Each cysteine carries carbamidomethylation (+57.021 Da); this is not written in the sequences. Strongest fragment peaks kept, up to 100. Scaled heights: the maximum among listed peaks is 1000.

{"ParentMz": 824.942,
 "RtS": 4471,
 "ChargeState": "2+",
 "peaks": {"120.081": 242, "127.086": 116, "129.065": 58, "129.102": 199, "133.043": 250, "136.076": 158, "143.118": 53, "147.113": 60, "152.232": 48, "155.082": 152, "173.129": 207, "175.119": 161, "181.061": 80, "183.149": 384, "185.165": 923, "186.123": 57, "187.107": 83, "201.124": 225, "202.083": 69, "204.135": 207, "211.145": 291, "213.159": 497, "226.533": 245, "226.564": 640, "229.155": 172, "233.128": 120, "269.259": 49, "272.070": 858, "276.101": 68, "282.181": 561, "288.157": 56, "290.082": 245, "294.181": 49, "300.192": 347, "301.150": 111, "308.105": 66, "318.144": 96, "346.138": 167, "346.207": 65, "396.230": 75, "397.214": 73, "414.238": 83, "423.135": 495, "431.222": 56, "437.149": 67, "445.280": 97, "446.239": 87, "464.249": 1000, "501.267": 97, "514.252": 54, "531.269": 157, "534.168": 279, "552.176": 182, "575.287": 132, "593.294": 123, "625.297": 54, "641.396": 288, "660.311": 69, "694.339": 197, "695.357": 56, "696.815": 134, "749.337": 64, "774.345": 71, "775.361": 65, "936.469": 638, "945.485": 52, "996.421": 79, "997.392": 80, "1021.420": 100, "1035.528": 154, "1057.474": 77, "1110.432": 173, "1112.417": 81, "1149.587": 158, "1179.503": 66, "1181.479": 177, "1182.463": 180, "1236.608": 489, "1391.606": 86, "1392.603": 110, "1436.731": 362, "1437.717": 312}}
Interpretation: IVSISNVIETEPYGK - 0.99
Formula: C74H121N17O25
Monoisotopic mass: 1647.8720 Da
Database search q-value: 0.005
Taxon: Fervidobacterium pennivorans
Precursor neutral mass: 1647.869 Da
Residues the ladder does not order: I1-V2, I8-E9, P12-Y13
What each peak is:
* 464.249 = y4
* 185.165 = a2
* 936.469 = y8
* 282.181 = b3-H2O
* 213.159 = b2
* 1236.608 = y11
* 1436.731 = y13
* 300.192 = b3
* 204.135 = y2
* 129.102 = y1-H2O
* 694.339 = y6
* 136.076 = Y immonium
* 1149.587 = y10
* 1035.528 = y9
* 575.287 = y10++
* 593.294 = y5
* 301.150 = internal-SNV
* 318.144 = internal-PYG
* 446.239 = y4-H2O
* 414.238 = internal-ISNV
* 187.107 = y2-NH3
* 147.113 = y1
* 186.123 = y2-H2O
* 288.157 = internal-SIS

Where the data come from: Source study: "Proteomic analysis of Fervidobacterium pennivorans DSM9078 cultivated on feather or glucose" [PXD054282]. The material is from Fervidobacterium pennivorans DSM 9078. Sample details: strain: DSM 9078; genome: CP003260. The peptides come from proteins digested with trypsin. Instrument | Orbitrap Exploris 480.